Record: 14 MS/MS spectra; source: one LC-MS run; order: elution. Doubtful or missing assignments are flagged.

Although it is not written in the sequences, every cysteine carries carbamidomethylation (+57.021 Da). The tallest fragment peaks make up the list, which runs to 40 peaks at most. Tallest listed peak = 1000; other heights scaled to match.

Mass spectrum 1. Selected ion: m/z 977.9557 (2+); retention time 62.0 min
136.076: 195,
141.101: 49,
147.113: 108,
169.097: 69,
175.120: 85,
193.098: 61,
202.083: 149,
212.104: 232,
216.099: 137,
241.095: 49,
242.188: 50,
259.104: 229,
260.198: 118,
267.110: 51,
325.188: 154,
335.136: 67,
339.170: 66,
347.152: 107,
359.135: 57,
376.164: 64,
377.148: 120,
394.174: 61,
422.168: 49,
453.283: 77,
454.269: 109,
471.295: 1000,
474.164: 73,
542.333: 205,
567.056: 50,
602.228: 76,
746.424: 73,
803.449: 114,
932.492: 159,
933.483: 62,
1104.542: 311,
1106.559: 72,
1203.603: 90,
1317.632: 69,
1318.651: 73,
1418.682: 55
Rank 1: SNGYNTNVGDEGGFAPNLK isolated at M+1
Est. probability: 98%
PTMs: none
Formula: C83H124N24O31
Calculated mass: 1952.8864 Da
Explained intensity: 80%
Assigned peaks:
136.076: 195 immonium Y,
141.101: 49 AP-CO internal,
147.113: 108 y1+,
169.097: 69 AP internal,
175.120: 85 none,
193.098: 61 none,
202.083: 149 b2+,
212.104: 232 PN internal,
216.099: 137 NT internal,
241.095: 49 b3-H2O+,
242.188: 50 y2-H2O+,
259.104: 229 b3+,
260.198: 118 y2+,
267.110: 51 none,
325.188: 154 PNL internal,
335.136: 67 NGY internal,
339.170: 66 none,
347.152: 107 none,
359.135: 57 none,
376.164: 64 none,
377.148: 120 none,
394.174: 61 a4+,
422.168: 49 b4+,
453.283: 77 y4-H2O+,
454.269: 109 y4-NH3+,
471.295: 1000 y4+,
474.164: 73 none,
542.333: 205 y5+,
567.056: 50 none,
602.228: 76 none,
746.424: 73 y7+,
803.449: 114 y8+,
932.492: 159 y9+,
933.483: 62 none,
1104.542: 311 y11+,
1106.559: 72 none,
1203.603: 90 y12+,
1317.632: 69 y13+,
1318.651: 73 none,
1418.682: 55 y14+

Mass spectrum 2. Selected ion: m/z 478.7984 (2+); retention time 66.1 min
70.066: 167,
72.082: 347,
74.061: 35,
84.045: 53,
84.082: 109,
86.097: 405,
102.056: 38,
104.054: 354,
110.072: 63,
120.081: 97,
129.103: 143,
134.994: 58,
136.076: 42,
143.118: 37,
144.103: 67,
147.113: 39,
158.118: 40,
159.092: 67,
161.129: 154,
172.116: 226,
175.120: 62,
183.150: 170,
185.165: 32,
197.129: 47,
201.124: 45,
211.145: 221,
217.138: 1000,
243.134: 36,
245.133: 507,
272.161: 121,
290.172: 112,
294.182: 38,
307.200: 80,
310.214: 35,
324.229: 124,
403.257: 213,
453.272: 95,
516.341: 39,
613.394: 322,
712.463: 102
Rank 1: MLVPILEK(me)
Est. probability: 50%
Competing matches: MLVPILE(me)K 35%
The doubt is over which residue is modified.
Assigned peaks for the first candidate:
70.066: 167 immonium P,
72.082: 347 immonium V,
74.061: 35 none,
84.045: 53 immonium E-H2O,
84.082: 109 none,
86.097: 405 immonium L/I,
102.056: 38 immonium E,
104.054: 354 immonium M,
110.072: 63 none,
120.081: 97 none,
129.103: 143 none,
134.994: 58 none,
136.076: 42 none,
143.118: 37 y1-H2O+,
144.103: 67 y1-NH3+,
147.113: 39 none,
158.118: 40 none,
159.092: 67 none,
161.129: 154 y1+,
172.116: 226 none,
175.120: 62 none,
183.150: 170 PI-CO internal,
185.165: 32 none,
197.129: 47 VP internal,
201.124: 45 none,
211.145: 221 PI internal,
217.138: 1000 a2+,
243.134: 36 LE internal,
245.133: 507 b2+,
272.161: 121 y2-H2O+,
290.172: 112 y2+,
294.182: 38 none,
307.200: 80 y5++,
310.214: 35 LVP internal,
324.229: 124 PIL internal,
403.257: 213 y3+,
453.272: 95 PILE internal,
516.341: 39 y4+,
613.394: 322 y5+,
712.463: 102 y6+

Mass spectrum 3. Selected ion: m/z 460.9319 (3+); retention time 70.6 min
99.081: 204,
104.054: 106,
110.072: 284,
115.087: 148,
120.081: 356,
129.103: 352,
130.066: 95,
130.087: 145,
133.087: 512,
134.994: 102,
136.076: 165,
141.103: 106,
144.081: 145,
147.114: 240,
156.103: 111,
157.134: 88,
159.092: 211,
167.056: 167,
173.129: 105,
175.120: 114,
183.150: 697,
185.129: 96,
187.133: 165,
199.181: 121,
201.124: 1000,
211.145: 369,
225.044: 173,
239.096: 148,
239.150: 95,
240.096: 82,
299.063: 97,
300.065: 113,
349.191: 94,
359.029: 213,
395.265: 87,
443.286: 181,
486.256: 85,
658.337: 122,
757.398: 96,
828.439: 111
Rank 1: DIPIIAVTAHAMK isolated at M+1
Est. probability: 95%
PTMs: none
Formula: C62H106N16O17S
Calculated mass: 1378.7643 Da
Explained intensity: 34%
Assigned peaks:
99.081: 204 none,
104.054: 106 immonium M,
110.072: 284 immonium H,
115.087: 148 none,
120.081: 356 none,
129.103: 352 y1-H2O+,
130.066: 95 none,
130.087: 145 y1-NH3+,
133.087: 512 none,
134.994: 102 none,
136.076: 165 none,
141.103: 106 none,
144.081: 145 none,
147.114: 240 y1+,
156.103: 111 none,
157.134: 88 none,
159.092: 211 none,
167.056: 167 none,
173.129: 105 none,
175.120: 114 none,
183.150: 697 none,
185.129: 96 none,
187.133: 165 none,
199.181: 121 none,
201.124: 1000 a2+,
211.145: 369 none,
225.044: 173 none,
239.096: 148 none,
239.150: 95 none,
240.096: 82 none,
299.063: 97 none,
300.065: 113 none,
349.191: 94 y3+,
359.029: 213 none,
395.265: 87 PIIA internal,
443.286: 181 none,
486.256: 85 y4+,
658.337: 122 y6+,
757.398: 96 y7+,
828.439: 111 y8+

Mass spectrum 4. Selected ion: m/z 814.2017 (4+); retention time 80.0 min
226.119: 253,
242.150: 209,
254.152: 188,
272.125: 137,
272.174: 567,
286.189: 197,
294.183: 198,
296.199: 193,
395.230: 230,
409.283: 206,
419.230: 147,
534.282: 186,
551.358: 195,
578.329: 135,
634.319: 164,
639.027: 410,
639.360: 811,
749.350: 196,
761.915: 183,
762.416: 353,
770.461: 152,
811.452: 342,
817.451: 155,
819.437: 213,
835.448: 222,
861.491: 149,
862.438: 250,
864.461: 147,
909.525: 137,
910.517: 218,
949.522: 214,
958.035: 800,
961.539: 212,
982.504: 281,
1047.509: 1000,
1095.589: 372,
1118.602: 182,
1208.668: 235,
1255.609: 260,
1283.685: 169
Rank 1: IKLQCPAGQATPAPPVGPALGQHGVNIGQFVK isolated at M+3
Est. probability: 60%
Assigned peaks:
226.119: 253 PAG internal,
242.150: 209 ALG internal,
254.152: 188 PVG internal,
272.125: 137 none,
272.174: 567 none,
286.189: 197 none,
294.183: 198 PPV internal,
296.199: 193 none,
395.230: 230 none,
409.283: 206 none,
419.230: 147 none,
534.282: 186 b10++,
551.358: 195 none,
578.329: 135 y5+,
634.319: 164 none,
639.027: 410 y19+++,
639.360: 811 y19+++ isotope,
749.350: 196 none,
761.915: 183 none,
762.416: 353 none,
770.461: 152 none,
811.452: 342 b7+,
817.451: 155 none,
819.437: 213 none,
835.448: 222 b17-NH3++,
861.491: 149 none,
862.438: 250 none,
864.461: 147 none,
909.525: 137 none,
910.517: 218 none,
949.522: 214 y19-NH3++,
958.035: 800 y19++,
961.539: 212 y9+,
982.504: 281 none,
1047.509: 1000 none,
1095.589: 372 none,
1118.602: 182 none,
1208.668: 235 none,
1255.609: 260 none,
1283.685: 169 y12+

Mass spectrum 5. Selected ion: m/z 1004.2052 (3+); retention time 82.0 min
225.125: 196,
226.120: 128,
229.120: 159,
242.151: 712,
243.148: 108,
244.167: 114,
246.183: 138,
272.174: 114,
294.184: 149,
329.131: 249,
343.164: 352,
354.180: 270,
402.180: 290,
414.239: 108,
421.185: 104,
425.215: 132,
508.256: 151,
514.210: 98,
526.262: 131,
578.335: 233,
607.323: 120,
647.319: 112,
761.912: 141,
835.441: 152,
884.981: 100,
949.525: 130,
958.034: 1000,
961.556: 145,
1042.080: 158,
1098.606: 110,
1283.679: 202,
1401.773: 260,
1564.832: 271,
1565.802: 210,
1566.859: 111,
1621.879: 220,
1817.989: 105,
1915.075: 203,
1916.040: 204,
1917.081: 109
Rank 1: LQCPAGQATPAPPVGPALGQHGVNIGQFVK isolated at M+1
Est. probability: 90%
PTMs: only the fixed ones
Formula: C134H213N39O38S
Calculated mass: 3008.5654 Da
Explained intensity: 65%
Assigned peaks:
225.125: 196 b2-NH3+,
226.120: 128 PAG internal,
229.120: 159 none,
242.151: 712 b2+,
243.148: 108 none,
244.167: 114 none,
246.183: 138 y2+,
272.174: 114 none,
294.184: 149 PPV internal,
329.131: 249 CPA internal,
343.164: 352 none,
354.180: 270 PAGQ internal,
402.180: 290 b3+,
414.239: 108 none,
421.185: 104 none,
425.215: 132 PAGQA internal,
508.256: 151 none,
514.210: 98 none,
526.262: 131 PAGQAT internal,
578.335: 233 y5+,
607.323: 120 none,
647.319: 112 none,
761.912: 141 none,
835.441: 152 none,
884.981: 100 none,
949.525: 130 y19-NH3++,
958.034: 1000 y19++,
961.556: 145 y9+,
1042.080: 158 y21++,
1098.606: 110 y10+,
1283.679: 202 y12+,
1401.773: 260 none,
1564.832: 271 y15+,
1565.802: 210 none,
1566.859: 111 none,
1621.879: 220 y16+,
1817.989: 105 y18+,
1915.075: 203 y19+,
1916.040: 204 none,
1917.081: 109 none

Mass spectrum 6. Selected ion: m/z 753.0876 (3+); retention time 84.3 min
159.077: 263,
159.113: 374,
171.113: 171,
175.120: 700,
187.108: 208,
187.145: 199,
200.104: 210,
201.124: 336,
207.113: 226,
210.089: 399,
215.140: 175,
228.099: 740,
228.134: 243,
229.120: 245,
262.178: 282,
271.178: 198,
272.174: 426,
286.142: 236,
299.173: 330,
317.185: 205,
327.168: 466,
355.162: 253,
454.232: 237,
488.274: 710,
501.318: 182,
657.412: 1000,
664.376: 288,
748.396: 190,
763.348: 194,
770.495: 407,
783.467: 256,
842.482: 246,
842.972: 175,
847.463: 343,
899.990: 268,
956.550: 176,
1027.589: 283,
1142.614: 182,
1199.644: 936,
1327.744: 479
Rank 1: ASSVLDGLSVKGDEQIGVNIVR isolated at M+1
Est. probability: 99%
PTMs: none
Formula: C96H166N28O34
Calculated mass: 2255.2121 Da
Explained intensity: 65%
Assigned peaks:
159.077: 263 b2+,
159.113: 374 SV-CO internal,
171.113: 171 GL internal,
175.120: 700 y1+,
187.108: 208 SV internal,
187.145: 199 none,
200.104: 210 none,
201.124: 336 LS internal,
207.113: 226 none,
210.089: 399 none,
215.140: 175 none,
228.099: 740 b3-H2O+,
228.134: 243 NI internal,
229.120: 245 LD internal,
262.178: 282 none,
271.178: 198 none,
272.174: 426 none,
286.142: 236 LDG internal,
299.173: 330 QIG internal,
317.185: 205 none,
327.168: 466 b4-H2O+,
355.162: 253 none,
454.232: 237 none,
488.274: 710 none,
501.318: 182 y4+,
657.412: 1000 y6+,
664.376: 288 y12++,
748.396: 190 none,
763.348: 194 none,
770.495: 407 y7+,
783.467: 256 none,
842.482: 246 y16++,
842.972: 175 none,
847.463: 343 none,
899.990: 268 y17++,
956.550: 176 y18++,
1027.589: 283 y9+,
1142.614: 182 y10+,
1199.644: 936 y11+,
1327.744: 479 y12+

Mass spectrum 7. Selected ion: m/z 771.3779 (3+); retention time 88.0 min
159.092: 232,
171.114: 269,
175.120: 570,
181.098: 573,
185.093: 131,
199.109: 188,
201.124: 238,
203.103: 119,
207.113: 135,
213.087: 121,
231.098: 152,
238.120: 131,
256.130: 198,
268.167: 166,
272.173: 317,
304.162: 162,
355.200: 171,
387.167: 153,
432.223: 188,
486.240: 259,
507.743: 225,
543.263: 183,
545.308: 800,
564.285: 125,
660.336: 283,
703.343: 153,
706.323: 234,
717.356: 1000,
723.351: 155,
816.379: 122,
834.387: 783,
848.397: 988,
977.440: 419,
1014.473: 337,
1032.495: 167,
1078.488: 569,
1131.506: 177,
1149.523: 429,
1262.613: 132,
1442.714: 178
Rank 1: MPSAVGYQP(ox)TLATEMGDLQER isolated at M+2
Est. probability: 90%
PTMs: oxidation on P9
Formula: C97H156N26O35S2
Calculated mass: 2309.0668 Da
Explained intensity: 75%
Assigned peaks:
159.092: 232 none,
171.114: 269 AV internal,
175.120: 570 y1+,
181.098: 573 none,
185.093: 131 PS internal,
199.109: 188 none,
201.124: 238 none,
203.103: 119 TE-CO internal,
207.113: 135 none,
213.087: 121 TE-H2O internal,
231.098: 152 TE internal,
238.120: 131 PSA-H2O internal,
256.130: 198 PSA internal,
268.167: 166 none,
272.173: 317 none,
304.162: 162 y2+,
355.200: 171 PSAV internal,
387.167: 153 b4+,
432.223: 188 y3+,
486.240: 259 b5+,
507.743: 225 none,
543.263: 183 b6+,
545.308: 800 y4+,
564.285: 125 none,
660.336: 283 y5+,
703.343: 153 none,
706.323: 234 b7+,
717.356: 1000 y6+,
723.351: 155 none,
816.379: 122 b8-H2O+,
834.387: 783 b8+,
848.397: 988 y7+,
977.440: 419 y8+,
1014.473: 337 none,
1032.495: 167 y19-H2O++,
1078.488: 569 y9+,
1131.506: 177 y10-H2O+,
1149.523: 429 y10+,
1262.613: 132 y11+,
1442.714: 178 none

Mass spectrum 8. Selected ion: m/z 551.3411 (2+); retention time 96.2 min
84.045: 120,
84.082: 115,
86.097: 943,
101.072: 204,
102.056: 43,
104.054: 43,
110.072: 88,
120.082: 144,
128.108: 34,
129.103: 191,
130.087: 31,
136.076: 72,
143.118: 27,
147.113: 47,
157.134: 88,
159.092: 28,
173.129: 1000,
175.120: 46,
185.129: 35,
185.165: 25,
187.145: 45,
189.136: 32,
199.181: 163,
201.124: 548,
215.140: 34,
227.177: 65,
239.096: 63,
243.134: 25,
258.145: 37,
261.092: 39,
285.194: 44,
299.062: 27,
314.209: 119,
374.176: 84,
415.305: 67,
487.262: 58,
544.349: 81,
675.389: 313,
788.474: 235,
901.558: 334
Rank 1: TVLIMELIR(me)
Est. probability: 80%
Assigned peaks:
84.045: 120 immonium E-H2O,
84.082: 115 none,
86.097: 943 immonium L/I,
101.072: 204 none,
102.056: 43 immonium E,
104.054: 43 immonium M,
110.072: 88 none,
120.082: 144 none,
128.108: 34 none,
129.103: 191 none,
130.087: 31 none,
136.076: 72 none,
143.118: 27 none,
147.113: 47 none,
157.134: 88 none,
159.092: 28 none,
173.129: 1000 a2+,
175.120: 46 none,
185.129: 35 none,
185.165: 25 none,
187.145: 45 none,
189.136: 32 y1+,
199.181: 163 LI-CO internal,
201.124: 548 b2+,
215.140: 34 EL-CO internal,
227.177: 65 LI internal,
239.096: 63 none,
243.134: 25 EL internal,
258.145: 37 none,
261.092: 39 ME internal,
285.194: 44 y2-NH3+,
299.062: 27 none,
314.209: 119 b3+,
374.176: 84 IME internal,
415.305: 67 y3+,
487.262: 58 LIME internal,
544.349: 81 y4+,
675.389: 313 y5+,
788.474: 235 y6+,
901.558: 334 y7+

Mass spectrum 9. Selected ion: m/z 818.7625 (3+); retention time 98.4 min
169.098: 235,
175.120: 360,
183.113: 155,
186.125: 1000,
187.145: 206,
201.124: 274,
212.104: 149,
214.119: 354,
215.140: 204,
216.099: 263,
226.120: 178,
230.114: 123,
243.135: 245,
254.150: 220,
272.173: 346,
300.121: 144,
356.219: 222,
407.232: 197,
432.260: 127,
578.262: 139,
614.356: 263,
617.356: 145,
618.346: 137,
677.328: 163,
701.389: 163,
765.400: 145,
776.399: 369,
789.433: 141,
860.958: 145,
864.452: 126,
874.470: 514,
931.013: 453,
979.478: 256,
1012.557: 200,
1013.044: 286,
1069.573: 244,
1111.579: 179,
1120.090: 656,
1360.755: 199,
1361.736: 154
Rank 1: NVTNYLGSSRPTAVNLFWGLSR isolated at M+2
Est. probability: 80%
Competing matches: N(deam)VTNYLGSSRPTAVNLFWGLSR isolated at M+1 5%
A deamidated peptide is hard to tell from a heavier isotope of the unmodified one.
Assigned peaks for the first candidate:
169.098: 235 none,
175.120: 360 y1+,
183.113: 155 VT-H2O internal,
186.125: 1000 a2+,
187.145: 206 none,
201.124: 274 VT internal,
212.104: 149 none,
214.119: 354 b2+,
215.140: 204 none,
216.099: 263 TN internal,
226.120: 178 none,
230.114: 123 none,
243.135: 245 none,
254.150: 220 none,
272.173: 346 none,
300.121: 144 none,
356.219: 222 none,
407.232: 197 none,
432.260: 127 y4+,
578.262: 139 none,
614.356: 263 none,
617.356: 145 none,
618.346: 137 y5+,
677.328: 163 none,
701.389: 163 none,
765.400: 145 y6+,
776.399: 369 none,
789.433: 141 none,
860.958: 145 none,
864.452: 126 none,
874.470: 514 y16++,
931.013: 453 y17++,
979.478: 256 none,
1012.557: 200 y18++,
1013.044: 286 none,
1069.573: 244 y19++,
1111.579: 179 y20-NH3++,
1120.090: 656 y20++,
1360.755: 199 y12+,
1361.736: 154 none

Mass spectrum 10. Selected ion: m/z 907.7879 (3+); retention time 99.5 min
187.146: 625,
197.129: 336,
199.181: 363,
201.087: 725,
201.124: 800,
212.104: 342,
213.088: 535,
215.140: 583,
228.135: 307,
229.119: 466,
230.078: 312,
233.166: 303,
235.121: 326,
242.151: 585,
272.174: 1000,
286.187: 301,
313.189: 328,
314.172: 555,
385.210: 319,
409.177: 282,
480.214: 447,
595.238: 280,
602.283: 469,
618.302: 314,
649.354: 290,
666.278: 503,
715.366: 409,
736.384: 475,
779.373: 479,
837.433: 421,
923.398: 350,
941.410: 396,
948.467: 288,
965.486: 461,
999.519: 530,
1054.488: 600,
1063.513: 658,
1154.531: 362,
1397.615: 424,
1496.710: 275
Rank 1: AEIAQVGTISANNDASIGNLLADAM(ox)DK isolated at M+3
Est. probability: 85%
PTMs: oxidation on M25
Formula: C112H188N32O44S
Calculated mass: 2717.3178 Da
Explained intensity: 31%
Assigned peaks:
187.146: 625 none,
197.129: 336 none,
199.181: 363 none,
201.087: 725 b2+,
201.124: 800 none,
212.104: 342 none,
213.088: 535 none,
215.140: 583 none,
228.135: 307 none,
229.119: 466 none,
230.078: 312 none,
233.166: 303 none,
235.121: 326 none,
242.151: 585 none,
272.174: 1000 none,
286.187: 301 none,
313.189: 328 IAQ internal,
314.172: 555 b3+,
385.210: 319 b4+,
409.177: 282 y3+,
480.214: 447 y4+,
595.238: 280 y5+,
602.283: 469 y6-CH4SO+,
618.302: 314 none,
649.354: 290 none,
666.278: 503 y6+,
715.366: 409 y7-CH4SO+,
736.384: 475 none,
779.373: 479 none,
837.433: 421 none,
923.398: 350 none,
941.410: 396 none,
948.467: 288 none,
965.486: 461 none,
999.519: 530 y10-CH4SO+,
1054.488: 600 none,
1063.513: 658 y10+,
1154.531: 362 none,
1397.615: 424 none,
1496.710: 275 none

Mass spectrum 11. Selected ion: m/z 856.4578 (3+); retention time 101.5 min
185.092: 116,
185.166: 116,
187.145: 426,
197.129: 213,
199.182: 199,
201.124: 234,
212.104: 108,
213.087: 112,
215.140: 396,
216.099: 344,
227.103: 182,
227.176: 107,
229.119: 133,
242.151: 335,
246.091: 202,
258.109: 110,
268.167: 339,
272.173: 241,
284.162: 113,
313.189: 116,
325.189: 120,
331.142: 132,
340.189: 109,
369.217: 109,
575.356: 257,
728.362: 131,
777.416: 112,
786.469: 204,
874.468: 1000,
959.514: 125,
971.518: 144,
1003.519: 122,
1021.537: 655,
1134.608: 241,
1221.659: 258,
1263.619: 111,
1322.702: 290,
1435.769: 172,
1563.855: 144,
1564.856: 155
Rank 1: ATITNMGAELGALTSIFPSDAQTKK isolated at M+2
Est. probability: 85%
PTMs: none
Formula: C111H185N29O38S
Calculated mass: 2564.3156 Da
Explained intensity: 71%
Assigned peaks:
185.092: 116 PS internal,
185.166: 116 none,
187.145: 426 TI-CO internal,
197.129: 213 TI-H2O internal,
199.182: 199 none,
201.124: 234 SI internal,
212.104: 108 none,
213.087: 112 none,
215.140: 396 TI internal,
216.099: 344 TN internal,
227.103: 182 none,
227.176: 107 none,
229.119: 133 none,
242.151: 335 LGA internal,
246.091: 202 NM internal,
258.109: 110 GAE internal,
268.167: 339 b3-H2O+,
272.173: 241 none,
284.162: 113 none,
313.189: 116 none,
325.189: 120 none,
331.142: 132 none,
340.189: 109 none,
369.217: 109 b4-H2O+,
575.356: 257 y5+,
728.362: 131 none,
777.416: 112 y7+,
786.469: 204 none,
874.468: 1000 y8+,
959.514: 125 none,
971.518: 144 none,
1003.519: 122 y9-H2O+,
1021.537: 655 y9+,
1134.608: 241 y10+,
1221.659: 258 y11+,
1263.619: 111 none,
1322.702: 290 y12+,
1435.769: 172 y13+,
1563.855: 144 y15+,
1564.856: 155 y15+ isotope

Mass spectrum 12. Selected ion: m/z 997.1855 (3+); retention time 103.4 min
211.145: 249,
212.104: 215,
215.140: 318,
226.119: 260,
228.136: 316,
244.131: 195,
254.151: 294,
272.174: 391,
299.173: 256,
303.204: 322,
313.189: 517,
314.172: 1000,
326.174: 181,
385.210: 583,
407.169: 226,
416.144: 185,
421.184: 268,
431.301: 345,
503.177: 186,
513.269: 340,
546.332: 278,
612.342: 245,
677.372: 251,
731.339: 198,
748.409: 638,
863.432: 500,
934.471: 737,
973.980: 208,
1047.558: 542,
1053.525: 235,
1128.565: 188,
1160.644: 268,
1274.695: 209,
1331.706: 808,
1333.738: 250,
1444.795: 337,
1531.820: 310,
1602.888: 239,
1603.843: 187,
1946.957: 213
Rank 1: AEIAQVGTISANNDASIGNLLADAMDKVGK isolated at M+3
Est. probability: 70%
Competing matches: AEIAQVGTISAN(deam)NDASIGNLLADAMDKVGK isolated at M+2 15%; AEIAQVGTISANN(deam)DASIGNLLADAMDKVGK isolated at M+2 10%
A deamidated peptide is hard to tell from a heavier isotope of the unmodified one.
Assigned peaks for the first candidate:
211.145: 249 none,
212.104: 215 none,
215.140: 318 TI internal,
226.119: 260 none,
228.136: 316 QV internal,
244.131: 195 DK internal,
254.151: 294 none,
272.174: 391 none,
299.173: 256 AQV internal,
303.204: 322 y3+,
313.189: 517 IAQ internal,
314.172: 1000 b3+,
326.174: 181 none,
385.210: 583 b4+,
407.169: 226 none,
416.144: 185 none,
421.184: 268 none,
431.301: 345 y4+,
503.177: 186 none,
513.269: 340 b5+,
546.332: 278 y5+,
612.342: 245 b6+,
677.372: 251 y6+,
731.339: 198 none,
748.409: 638 y7+,
863.432: 500 y8+,
934.471: 737 y9+,
973.980: 208 none,
1047.558: 542 y10+,
1053.525: 235 none,
1128.565: 188 none,
1160.644: 268 y11+,
1274.695: 209 y12+,
1331.706: 808 y13+,
1333.738: 250 none,
1444.795: 337 y14+,
1531.820: 310 y15+,
1602.888: 239 y16+,
1603.843: 187 none,
1946.957: 213 none

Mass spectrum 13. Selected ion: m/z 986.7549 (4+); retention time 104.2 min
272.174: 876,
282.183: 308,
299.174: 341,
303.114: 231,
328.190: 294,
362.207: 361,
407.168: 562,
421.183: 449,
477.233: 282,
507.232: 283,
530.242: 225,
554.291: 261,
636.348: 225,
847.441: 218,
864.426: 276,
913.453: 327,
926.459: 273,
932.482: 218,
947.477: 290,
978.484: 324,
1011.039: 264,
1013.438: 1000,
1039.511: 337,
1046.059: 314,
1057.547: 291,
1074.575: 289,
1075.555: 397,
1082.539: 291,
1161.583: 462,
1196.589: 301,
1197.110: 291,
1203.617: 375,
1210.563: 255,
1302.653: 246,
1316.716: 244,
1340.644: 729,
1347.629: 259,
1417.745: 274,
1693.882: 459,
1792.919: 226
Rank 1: DLVPGSHASTFGGNPLACAAGVAVFETIEKENLLDNTK isolated at M+1
Est. probability: 90%
PTMs: only the fixed ones
Formula: C172H272N46O58S
Calculated mass: 3941.9469 Da
Explained intensity: 49%
Assigned peaks:
272.174: 876 none,
282.183: 308 PLA internal,
299.174: 341 AAGV internal,
303.114: 231 ACA internal,
328.190: 294 b3+,
362.207: 361 y3+,
407.168: 562 none,
421.183: 449 none,
477.233: 282 y4+,
507.232: 283 none,
530.242: 225 none,
554.291: 261 none,
636.348: 225 none,
847.441: 218 y14++,
864.426: 276 b9+,
913.453: 327 none,
926.459: 273 none,
932.482: 218 y16++,
947.477: 290 b10-H2O+,
978.484: 324 none,
1011.039: 264 none,
1013.438: 1000 none,
1039.511: 337 none,
1046.059: 314 y19++,
1057.547: 291 y9-NH3+,
1074.575: 289 y9+,
1075.555: 397 none,
1082.539: 291 none,
1161.583: 462 y21++,
1196.589: 301 none,
1197.110: 291 y22++,
1203.617: 375 y10+,
1210.563: 255 none,
1302.653: 246 none,
1316.716: 244 y11+,
1340.644: 729 b14+,
1347.629: 259 none,
1417.745: 274 y12+,
1693.882: 459 y14+,
1792.919: 226 y15+

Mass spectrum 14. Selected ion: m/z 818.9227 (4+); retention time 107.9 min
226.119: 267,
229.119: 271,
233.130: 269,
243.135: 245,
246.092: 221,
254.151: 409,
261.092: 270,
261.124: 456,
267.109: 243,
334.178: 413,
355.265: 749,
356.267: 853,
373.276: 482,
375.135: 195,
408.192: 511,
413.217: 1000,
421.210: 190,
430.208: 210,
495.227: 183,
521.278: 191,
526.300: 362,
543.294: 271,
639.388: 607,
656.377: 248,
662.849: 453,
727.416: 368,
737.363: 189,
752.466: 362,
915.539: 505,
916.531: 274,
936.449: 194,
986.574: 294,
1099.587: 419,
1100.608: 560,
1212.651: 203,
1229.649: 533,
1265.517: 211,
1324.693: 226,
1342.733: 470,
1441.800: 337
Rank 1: GYLSPYFITDAQNMEVVLENAYILIHEK isolated at M+2
Est. probability: 85%
PTMs: none
Formula: C151H228N34O45S
Calculated mass: 3269.6319 Da
Explained intensity: 46%
Assigned peaks:
226.119: 267 none,
229.119: 271 none,
233.130: 269 none,
243.135: 245 none,
246.092: 221 none,
254.151: 409 none,
261.092: 270 none,
261.124: 456 none,
267.109: 243 none,
334.178: 413 b3+,
355.265: 749 none,
356.267: 853 none,
373.276: 482 none,
375.135: 195 NME internal,
408.192: 511 PYF internal,
413.217: 1000 y3+,
421.210: 190 b4+,
430.208: 210 none,
495.227: 183 SPYF internal,
521.278: 191 PYFI internal,
526.300: 362 y4+,
543.294: 271 none,
639.388: 607 y5+,
656.377: 248 none,
662.849: 453 none,
727.416: 368 none,
737.363: 189 none,
752.466: 362 y6+,
915.539: 505 y7+,
916.531: 274 none,
936.449: 194 none,
986.574: 294 y8+,
1099.587: 419 none,
1100.608: 560 y9+,
1212.651: 203 none,
1229.649: 533 y10+,
1265.517: 211 none,
1324.693: 226 none,
1342.733: 470 y11+,
1441.800: 337 y12+

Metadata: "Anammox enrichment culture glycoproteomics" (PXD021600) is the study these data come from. Species listed for the study: Candidatus Kuenenia stuttgartensis and Candidatus Brocadia sapporoensis. Bead-beating lysis, TCA precipitation, reduction/alkylation, trypsin digestion, HLB desalting, optional ZIC glycopeptide enrichment or in-gel digestion; nanoLC C18 on Q Exactive Plus, DDA top10 (MS2 17K or 140K resolution). Conditions of this sample: material: enrichment culture biomass. The proteins underwent trypsin digestion. Fragment ions were generated by HCD.